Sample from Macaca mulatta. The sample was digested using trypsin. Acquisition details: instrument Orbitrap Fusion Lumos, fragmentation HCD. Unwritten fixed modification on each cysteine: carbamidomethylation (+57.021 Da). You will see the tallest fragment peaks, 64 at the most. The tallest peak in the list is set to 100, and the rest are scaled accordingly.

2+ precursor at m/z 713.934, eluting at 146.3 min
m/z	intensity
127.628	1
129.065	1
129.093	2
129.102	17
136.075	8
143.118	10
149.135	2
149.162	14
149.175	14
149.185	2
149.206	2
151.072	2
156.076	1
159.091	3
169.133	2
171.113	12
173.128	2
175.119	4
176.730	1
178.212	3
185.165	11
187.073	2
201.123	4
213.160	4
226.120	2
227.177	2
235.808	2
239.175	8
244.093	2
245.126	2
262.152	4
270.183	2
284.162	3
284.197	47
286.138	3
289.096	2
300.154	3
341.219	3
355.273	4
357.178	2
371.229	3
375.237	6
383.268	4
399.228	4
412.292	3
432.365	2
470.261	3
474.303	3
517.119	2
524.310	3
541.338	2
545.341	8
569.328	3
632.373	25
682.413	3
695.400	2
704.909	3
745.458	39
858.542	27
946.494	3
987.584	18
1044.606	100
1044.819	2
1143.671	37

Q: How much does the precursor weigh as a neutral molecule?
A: First m/z − 1.00728, then × 2: 1425.853 Da.

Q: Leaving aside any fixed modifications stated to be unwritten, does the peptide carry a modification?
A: No reportable modification.

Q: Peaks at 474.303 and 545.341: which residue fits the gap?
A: The residue matching the gap of 71.038 is alanine (A), residue mass 71.037.

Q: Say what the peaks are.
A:
y1: 175.119
y2: 262.152
y3: 375.237
y4: 474.303
y5: 545.341
y6: 632.373
y7: 745.458
y8: 858.542
y9: 987.584
y10: 1044.606
y11: 1143.671
b2: 171.113
b3: 284.197
b4: 383.268
b6: 569.328
b7: 682.413
y2-17: 245.126
a2: 143.118
a4: 355.273
a6: 541.338
LS-28 internal: 173.128
LV-28 internal: 185.165
GE internal: 187.073
LS internal: 201.123
LV internal: 213.160
LL internal: 227.177
LVG internal: 270.183
VGE internal: 286.138
GEI internal: 300.154
LSAV internal: 371.229

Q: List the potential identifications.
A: GLLVGEILSAVLSR - 99%

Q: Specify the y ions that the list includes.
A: y1, y2, y3, y4, y5, y6, y7, y8, y9, y10 and y11.